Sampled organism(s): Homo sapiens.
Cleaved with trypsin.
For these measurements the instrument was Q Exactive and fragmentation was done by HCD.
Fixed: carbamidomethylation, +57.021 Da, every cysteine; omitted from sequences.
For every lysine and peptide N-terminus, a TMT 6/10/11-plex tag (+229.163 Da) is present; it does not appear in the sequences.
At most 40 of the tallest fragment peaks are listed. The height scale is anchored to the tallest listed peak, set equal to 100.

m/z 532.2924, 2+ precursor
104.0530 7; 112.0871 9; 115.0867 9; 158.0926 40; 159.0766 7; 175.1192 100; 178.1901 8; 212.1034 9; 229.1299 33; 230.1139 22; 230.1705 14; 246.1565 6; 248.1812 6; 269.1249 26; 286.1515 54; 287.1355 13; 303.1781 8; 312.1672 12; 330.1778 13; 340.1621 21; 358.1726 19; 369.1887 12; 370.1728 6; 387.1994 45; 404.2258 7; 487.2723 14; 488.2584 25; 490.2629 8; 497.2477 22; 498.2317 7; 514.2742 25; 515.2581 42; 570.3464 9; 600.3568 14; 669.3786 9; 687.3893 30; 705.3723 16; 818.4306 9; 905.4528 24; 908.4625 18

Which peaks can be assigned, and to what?
mz,ion
175.1192,y1 +R
246.1565,y2 +A
705.3723,y7
487.2723,b3 +EGA
600.3568,b4 +L
687.3893,b5 +S
818.4306,b6 +M
158.0926,y1-17
229.1299,y2-17
669.3786,b5-18
104.0530,imm M
112.0871,imm R-17
230.1705,cleaved tag

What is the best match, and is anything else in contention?
EGALSMAR (99%)

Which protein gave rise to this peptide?
MYG1 exonuclease (MYG1, Q9HB07), residues 356 to 363.

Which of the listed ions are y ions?
y1, y2 and y7.

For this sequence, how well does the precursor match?
Error in ppm: +0.7 (calculated m/z 532.2920).

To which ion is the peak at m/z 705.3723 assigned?
m/z 705.3723 corresponds to y7, i.e. the last 7 residues (GALSMAR), charge 1+.